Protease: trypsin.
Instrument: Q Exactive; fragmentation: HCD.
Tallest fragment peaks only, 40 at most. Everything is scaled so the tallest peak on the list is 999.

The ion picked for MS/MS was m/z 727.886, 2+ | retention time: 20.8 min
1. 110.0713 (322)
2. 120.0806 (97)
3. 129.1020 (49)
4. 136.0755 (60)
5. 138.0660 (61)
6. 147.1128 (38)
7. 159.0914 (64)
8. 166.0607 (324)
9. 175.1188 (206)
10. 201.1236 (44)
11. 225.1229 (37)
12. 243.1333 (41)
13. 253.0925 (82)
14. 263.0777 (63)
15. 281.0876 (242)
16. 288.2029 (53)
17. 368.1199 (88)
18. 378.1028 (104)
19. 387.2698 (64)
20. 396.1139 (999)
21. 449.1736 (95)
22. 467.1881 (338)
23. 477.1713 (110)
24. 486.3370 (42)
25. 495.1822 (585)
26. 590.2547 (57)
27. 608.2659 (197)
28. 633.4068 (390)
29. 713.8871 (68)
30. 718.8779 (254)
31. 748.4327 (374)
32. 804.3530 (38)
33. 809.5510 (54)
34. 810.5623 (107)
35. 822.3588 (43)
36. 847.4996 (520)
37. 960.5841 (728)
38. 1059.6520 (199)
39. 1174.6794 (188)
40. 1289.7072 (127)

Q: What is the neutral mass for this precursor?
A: Using (m/z − 1.00728) × 2, the mass is 1453.757 Da.

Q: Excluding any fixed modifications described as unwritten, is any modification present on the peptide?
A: Yes, formylation on the N-terminus.

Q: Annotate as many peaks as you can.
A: y1 +R (175.1188); y2 +I (288.2029); y3 +V (387.2698); y4 +V (486.3370); y5 +F (633.4068); y6 +D (748.4327); y7 +V (847.4996); y8 +L (960.5841); y9 +V (1059.6520); y10 +D (1174.6794); y11 +D (1289.7072); b1 +[+27.9949]-H (166.0607); b2 +D (281.0876); b3 +D (396.1139); b4 +V (495.1822); b5 +L (608.2659); b7 +VD (822.3588); b2-H2O (263.0777); b3-H2O (378.1028); b4-H2O (477.1713); b5-H2O (590.2547); b7-H2O (804.3530); a1 (138.0660); a2 (253.0925); a3 (368.1199); a4 (467.1881); p-H2O 2+ (718.8779); H immonium (110.0713); F immonium (120.0806)

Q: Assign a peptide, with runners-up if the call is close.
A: [+27.9949]-HDDVLVDFVVIR (90%)

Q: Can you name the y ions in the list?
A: y1, y2, y3, y4, y5, y6, y7, y8, y9, y10 and y11.

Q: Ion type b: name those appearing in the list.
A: b1, b2, b3, b4, b5 and b7.

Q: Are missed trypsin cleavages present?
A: No site was missed.

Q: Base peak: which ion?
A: The signal at m/z 396.1139 corresponds to b3, namely the first 3 residues (HDD), charge 1+.